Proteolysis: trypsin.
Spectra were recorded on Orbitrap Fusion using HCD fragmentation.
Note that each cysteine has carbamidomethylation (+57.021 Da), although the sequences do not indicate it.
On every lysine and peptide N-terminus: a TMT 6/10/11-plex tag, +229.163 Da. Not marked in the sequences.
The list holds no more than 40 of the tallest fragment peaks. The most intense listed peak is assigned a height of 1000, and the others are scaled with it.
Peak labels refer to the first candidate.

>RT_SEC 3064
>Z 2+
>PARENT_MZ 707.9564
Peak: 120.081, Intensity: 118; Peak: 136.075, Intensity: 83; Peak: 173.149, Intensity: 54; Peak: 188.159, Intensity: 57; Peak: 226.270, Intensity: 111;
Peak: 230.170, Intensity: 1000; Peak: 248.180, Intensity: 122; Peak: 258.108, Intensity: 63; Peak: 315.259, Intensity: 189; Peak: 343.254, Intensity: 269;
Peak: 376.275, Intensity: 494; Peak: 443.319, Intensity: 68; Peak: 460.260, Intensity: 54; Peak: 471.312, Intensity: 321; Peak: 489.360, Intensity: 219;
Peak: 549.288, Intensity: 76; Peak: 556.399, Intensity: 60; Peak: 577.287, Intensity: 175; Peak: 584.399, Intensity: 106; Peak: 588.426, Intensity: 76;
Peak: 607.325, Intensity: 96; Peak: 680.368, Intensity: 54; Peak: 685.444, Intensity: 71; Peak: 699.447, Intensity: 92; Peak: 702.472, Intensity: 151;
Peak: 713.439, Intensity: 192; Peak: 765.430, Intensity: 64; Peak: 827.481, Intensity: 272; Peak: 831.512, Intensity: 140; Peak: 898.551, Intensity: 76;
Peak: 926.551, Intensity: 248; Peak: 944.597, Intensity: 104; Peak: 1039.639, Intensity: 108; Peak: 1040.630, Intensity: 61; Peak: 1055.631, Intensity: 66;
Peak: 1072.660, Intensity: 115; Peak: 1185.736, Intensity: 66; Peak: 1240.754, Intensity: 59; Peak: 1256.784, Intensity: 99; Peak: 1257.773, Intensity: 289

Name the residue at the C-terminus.
It is lysine (K).

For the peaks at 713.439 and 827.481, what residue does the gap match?
The spacing comes out at 114.042. That corresponds to asparagine (N), residue mass 114.043.

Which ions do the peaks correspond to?
tag ion	230.170
a1+	315.259
b1+	343.254
y1+	376.275
a2+	443.319
b2+	471.312
y2+	489.360
a3+	556.399
b3+	584.399
y3+	588.426
y4-NH3+	685.444
precursor-NH3++	699.447
y4+	702.472
b4+	713.439
b5+	827.481
y5+	831.512
a6+	898.551
b6+	926.551
y6+	944.597
b7+	1039.639
y7-NH3+	1055.631
y7+	1072.660

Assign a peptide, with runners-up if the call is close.
LQLENVIK
ID confidence: 99%